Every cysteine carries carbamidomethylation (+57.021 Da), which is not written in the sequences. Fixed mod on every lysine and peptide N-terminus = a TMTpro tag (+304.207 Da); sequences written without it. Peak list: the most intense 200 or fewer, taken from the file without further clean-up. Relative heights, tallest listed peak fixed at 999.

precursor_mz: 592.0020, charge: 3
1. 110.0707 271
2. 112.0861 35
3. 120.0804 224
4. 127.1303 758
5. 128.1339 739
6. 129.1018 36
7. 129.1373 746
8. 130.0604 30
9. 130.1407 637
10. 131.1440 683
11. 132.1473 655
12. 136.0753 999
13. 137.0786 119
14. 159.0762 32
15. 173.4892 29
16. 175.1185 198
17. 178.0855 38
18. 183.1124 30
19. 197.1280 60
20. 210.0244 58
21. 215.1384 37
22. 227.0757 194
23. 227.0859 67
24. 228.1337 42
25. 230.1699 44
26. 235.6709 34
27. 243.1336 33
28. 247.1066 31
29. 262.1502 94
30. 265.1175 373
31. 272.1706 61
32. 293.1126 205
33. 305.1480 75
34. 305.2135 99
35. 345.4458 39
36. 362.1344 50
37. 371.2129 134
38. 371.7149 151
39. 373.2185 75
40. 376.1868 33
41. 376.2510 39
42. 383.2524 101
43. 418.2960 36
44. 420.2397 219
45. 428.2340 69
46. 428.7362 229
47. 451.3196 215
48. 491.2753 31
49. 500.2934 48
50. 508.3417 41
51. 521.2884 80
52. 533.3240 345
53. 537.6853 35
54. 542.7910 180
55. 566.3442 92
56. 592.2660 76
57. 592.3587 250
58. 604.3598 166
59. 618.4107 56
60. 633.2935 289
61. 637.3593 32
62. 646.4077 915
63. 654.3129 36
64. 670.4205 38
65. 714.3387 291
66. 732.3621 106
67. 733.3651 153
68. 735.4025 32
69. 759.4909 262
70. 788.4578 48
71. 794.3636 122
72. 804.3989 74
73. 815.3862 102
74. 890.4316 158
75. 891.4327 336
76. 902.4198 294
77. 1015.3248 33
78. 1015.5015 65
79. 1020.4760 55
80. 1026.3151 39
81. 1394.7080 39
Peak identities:
y1	175.1185
y2	272.1706
y3	373.2185
y6	714.3387
y7	815.3862
y8	902.4198
y9	1015.5015
b1	420.2397
b2	533.3240
b3	646.4077
b4	759.4909
a3	618.4107
R-NH3 immonium	112.0861
tag ion	305.2135
reporter	127.1303
reporter	128.1339
reporter	129.1373
reporter	130.1407
reporter	131.1440
reporter	132.1473
Proposed sequence: DILIISTPEDTPR
Confidence: confident, 99%
Molecular formula: C72[13C]7H133N17[15N]2O26; Calculated monoisotopic mass: 1772.9845 Da; Error: -0.2 ppm; Intensity explained: 51%; Bond coverage: 10 of 12; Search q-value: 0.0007; Precursor neutral mass: 1772.984 Da; Order not fixed by the main ion series: P8-D10

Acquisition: Cleaved with trypsin. Instrument: Orbitrap Exploris 480. These are deconvoluted peaks, so an ion of higher charge, the precursor included, can appear at its 1+ m/z.